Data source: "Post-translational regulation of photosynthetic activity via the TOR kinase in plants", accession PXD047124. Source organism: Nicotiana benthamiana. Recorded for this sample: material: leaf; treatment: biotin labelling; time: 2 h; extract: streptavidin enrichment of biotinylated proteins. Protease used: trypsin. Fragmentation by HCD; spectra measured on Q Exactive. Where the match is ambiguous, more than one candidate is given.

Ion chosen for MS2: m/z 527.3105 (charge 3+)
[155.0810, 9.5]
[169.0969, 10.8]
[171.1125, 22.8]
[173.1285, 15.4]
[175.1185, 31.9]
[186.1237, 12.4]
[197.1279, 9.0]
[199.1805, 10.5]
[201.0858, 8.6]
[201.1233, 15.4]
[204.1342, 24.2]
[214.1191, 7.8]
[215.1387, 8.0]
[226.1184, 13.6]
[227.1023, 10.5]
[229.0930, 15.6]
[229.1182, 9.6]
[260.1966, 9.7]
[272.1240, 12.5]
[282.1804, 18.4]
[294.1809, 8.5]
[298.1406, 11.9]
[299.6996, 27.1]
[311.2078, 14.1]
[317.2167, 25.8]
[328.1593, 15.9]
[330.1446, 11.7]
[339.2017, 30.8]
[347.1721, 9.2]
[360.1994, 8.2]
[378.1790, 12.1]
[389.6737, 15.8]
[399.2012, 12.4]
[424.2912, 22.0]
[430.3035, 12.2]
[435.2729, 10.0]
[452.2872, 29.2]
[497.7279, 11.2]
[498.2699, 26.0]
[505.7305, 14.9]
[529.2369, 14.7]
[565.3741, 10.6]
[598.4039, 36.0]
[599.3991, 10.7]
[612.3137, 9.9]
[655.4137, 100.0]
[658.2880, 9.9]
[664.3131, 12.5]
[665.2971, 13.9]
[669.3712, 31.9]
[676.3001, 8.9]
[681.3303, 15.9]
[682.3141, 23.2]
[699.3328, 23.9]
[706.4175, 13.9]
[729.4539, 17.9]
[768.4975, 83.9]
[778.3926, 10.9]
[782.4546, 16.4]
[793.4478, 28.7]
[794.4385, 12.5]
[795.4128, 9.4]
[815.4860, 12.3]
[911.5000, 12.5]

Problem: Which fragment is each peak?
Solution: {"b2": 171.1125, "y2-18": 186.1237, "y2": 204.1342, "int GPA": 226.1184, "int PAL": 282.1804, "y6^2+": 299.6996, "y3": 317.2167, "int VNN": 328.1593, "int IGPA": 339.2017, "b4": 399.2012, "y4": 430.3035, "int PALIG": 452.2872, "b5": 498.2699, "y6": 598.4039, "b6": 612.3137, "y7": 655.4137, "b7-18": 681.3303, "b7-17": 682.3141, "b7": 699.3328, "y8": 768.4975, "b8-17": 795.4128}

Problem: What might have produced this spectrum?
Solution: AVNNVNSIIGPALIGK 99%
Probably co-isolated: AAELAYFLR/2 at m/z 527.29, with y1 175.1185, b3 272.1240, y3 435.2729, y5 669.3712, y6 782.4546, y7 911.5000